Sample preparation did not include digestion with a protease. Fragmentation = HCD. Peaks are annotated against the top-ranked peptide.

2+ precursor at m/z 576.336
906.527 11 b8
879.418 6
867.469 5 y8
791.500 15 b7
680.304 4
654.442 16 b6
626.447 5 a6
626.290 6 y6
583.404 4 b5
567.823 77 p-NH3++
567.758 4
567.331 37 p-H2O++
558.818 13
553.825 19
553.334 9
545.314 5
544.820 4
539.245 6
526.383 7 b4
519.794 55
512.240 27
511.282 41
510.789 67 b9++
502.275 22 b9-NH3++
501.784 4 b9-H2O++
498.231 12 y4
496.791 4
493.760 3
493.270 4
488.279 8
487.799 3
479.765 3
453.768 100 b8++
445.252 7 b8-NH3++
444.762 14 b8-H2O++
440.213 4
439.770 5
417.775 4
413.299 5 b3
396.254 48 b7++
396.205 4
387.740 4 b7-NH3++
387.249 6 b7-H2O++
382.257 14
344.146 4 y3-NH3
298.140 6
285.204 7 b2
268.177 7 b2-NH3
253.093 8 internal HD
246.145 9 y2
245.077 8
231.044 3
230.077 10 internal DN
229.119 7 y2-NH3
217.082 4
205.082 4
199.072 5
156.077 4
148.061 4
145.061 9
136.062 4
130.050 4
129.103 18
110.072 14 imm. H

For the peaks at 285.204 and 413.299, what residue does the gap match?
Here the gap is 128.095, a match for lysine (K) with its residue mass of 128.095.

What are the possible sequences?
KRKLGAHDNL
Certainty: 0.99

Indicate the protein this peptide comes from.
Fatty acid-binding protein, intestinal (Fabp2, P55050), residues 28 to 37.

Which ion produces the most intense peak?
m/z 453.768 represents b8++, namely the first 8 residues (KRKLGAHD), charge 2+.